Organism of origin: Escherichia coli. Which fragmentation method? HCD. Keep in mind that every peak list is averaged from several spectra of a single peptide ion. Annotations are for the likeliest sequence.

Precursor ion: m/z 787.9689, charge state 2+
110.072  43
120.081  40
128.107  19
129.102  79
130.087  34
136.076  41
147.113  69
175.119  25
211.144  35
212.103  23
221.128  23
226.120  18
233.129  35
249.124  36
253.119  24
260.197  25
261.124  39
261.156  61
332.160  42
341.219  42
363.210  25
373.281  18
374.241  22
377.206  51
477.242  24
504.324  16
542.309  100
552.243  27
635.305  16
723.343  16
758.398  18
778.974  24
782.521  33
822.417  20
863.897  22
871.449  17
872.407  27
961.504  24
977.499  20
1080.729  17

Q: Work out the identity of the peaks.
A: 147.113 y1 +K; 261.156 y2 +N; 374.241 y3 +I; 782.521 y7; 261.124 b2 +[+42.0106]-AF; 332.160 b3 +A; 552.243 b5 +YG; 129.102 y1-H2O; 130.087 y1-NH3; 233.129 a2; 120.081 F immonium; 136.076 Y immonium

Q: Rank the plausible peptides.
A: [+42.0106]-AFAYGLKPIVVINK (0.99)